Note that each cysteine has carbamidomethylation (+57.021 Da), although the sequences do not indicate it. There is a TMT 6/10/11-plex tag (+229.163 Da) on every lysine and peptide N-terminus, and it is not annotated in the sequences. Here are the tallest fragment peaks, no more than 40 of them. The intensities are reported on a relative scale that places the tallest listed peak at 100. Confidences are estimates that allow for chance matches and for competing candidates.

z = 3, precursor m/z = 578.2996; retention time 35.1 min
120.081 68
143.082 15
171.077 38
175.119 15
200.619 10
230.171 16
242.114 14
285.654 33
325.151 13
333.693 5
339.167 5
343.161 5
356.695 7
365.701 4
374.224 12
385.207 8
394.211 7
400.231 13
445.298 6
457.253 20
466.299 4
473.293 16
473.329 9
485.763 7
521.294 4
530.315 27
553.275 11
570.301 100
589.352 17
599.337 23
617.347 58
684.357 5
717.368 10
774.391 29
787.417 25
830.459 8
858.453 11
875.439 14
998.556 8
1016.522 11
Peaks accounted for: y1+ (175.119); y4+ (400.231); y4++ (200.619); y5+ (457.253); y6+ (570.301); y6++ (285.654); y7+ (717.368); y8+ (774.391); y9+ (875.439); b2+ (374.224); b3+ (473.293); b4+ (530.315); b5+ (617.347); b7+ (787.417); b8+ (858.453); b10+ (1016.522); y6-NH3+ (553.275); b5-H2O+ (599.337); a3+ (445.298); a5+ (589.352); a8+ (830.459); int(P[Oxidation]G-CO) (143.082); int(P[Oxidation]G) (171.077); int(P[Oxidation]GA) (242.114); int(P[Oxidation]GPA) (339.167); int(P[Oxidation]GAT) (343.161); imm F (120.081); tag ion (230.171)
Leading candidate: GSVGSP[Oxidation]GATGFP[Oxidation]GPAGR
Assignment confidence: moderate
Precursor neutral mass: 1731.877 Da

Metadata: The biological source of the sample is Oreochromis niloticus niloticus. The sample: fraction: 5. Enzymatic digestion was performed using trypsin. Spectra were recorded on Q Exactive using HCD fragmentation.